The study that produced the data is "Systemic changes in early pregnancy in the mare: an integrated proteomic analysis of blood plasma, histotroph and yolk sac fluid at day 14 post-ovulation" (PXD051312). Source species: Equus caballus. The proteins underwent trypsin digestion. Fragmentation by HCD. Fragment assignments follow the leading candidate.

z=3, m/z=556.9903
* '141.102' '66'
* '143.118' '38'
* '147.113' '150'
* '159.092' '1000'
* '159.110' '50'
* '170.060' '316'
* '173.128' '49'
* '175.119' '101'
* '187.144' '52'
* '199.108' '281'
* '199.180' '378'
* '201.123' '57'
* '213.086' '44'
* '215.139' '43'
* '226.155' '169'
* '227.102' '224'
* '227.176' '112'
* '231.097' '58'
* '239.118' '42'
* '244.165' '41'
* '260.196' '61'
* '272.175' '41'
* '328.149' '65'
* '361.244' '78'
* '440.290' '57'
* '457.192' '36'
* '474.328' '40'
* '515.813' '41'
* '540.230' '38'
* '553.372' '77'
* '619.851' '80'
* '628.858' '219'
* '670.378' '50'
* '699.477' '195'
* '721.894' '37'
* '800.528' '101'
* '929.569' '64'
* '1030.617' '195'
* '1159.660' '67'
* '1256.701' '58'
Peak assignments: y1 +K at 147.113 | y2 +L at 260.196 | y3 +T at 361.244 | y4 +I at 474.328 | y6 +PK at 699.477 | y7 +T at 800.528 | y8 +E at 929.569 | y9 +T at 1030.617 | y9^2+ at 515.813 | y10 +E at 1159.660 | y11 +P at 1256.701 | y11^2+ at 628.858 | y12^2+ +W at 721.894 | b2 +LL at 227.176 | y11-H2O^2+ at 619.851 | a2 at 199.180 | IT-CO internal at 187.144 | TP internal at 199.108 | ET-H2O internal at 213.086 | IT internal at 215.139 | PK internal at 226.155 | PE internal at 227.102 | ET internal at 231.097 | PET internal at 328.149 | TPKI internal at 440.290 | PETE internal at 457.192 | PKITL internal at 553.372 | imm W at 159.092
Leading candidate: LLWPETETPKITLK, 99%
Modified residues: none; Calculated monoisotopic mass: 1667.9498 Da; Explained intensity: 82%; Backbone bonds with an ion: 11 of 13; Neutral mass: 1667.949 Da; Order not shown by the fragments: P9-K10